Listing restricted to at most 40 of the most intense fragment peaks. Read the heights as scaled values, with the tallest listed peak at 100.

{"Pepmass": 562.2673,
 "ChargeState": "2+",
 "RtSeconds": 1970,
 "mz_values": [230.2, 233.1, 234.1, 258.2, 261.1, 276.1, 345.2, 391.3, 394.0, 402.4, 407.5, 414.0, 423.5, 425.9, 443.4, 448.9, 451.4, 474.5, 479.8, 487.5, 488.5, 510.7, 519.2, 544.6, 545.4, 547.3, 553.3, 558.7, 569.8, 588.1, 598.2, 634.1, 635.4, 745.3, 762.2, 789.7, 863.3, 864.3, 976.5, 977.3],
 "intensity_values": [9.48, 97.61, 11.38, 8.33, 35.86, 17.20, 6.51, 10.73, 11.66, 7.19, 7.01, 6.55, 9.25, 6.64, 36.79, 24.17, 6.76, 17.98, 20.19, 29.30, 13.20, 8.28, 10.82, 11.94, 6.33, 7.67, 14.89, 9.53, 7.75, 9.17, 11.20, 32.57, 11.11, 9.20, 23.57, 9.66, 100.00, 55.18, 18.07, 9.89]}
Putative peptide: FLTQDQDEK (prob. 0.99)
Chemical formula: C48H74N12O19
Theoretical neutral mass: 1122.5193 Da
Precursor error: +0.6 ppm
From protein: V-type ATP synthase beta chain (atpB, D6GT64)
Protein's organism: Filifactor alocis
Precursor neutral mass: 1122.520 Da
Order not fixed by the main ion series: E8-K9
Ion assignments:
- 863.3: y7
- 233.1: a2
- 864.3: y7 isotope
- 261.1: b2
- 634.1: y5
- 762.2: y6
- 976.5: y8
- 276.1: y2
- 553.3: p-H2O^2+
- 519.2: y4
- 391.3: y3
- 745.3: y6-NH3
- 258.2: y2-H2O
- 345.2: b3-NH3

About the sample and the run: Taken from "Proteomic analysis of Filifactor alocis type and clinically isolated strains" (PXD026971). Sample origin: Filifactor alocis. The study compares the whole proteomes of a Filifactor alocis reference strain and nine clinical oral isolates by label-free quantification, in triplicate cultures per strain. Strains carrying the RTX toxin gene ftxA are compared with strains lacking it. The peptides come from proteins digested with trypsin. Precursors were fragmented using HCD; instrument: Orbitrap Fusion. Low-resolution MS/MS; allow 0.5 m/z on fragment masses.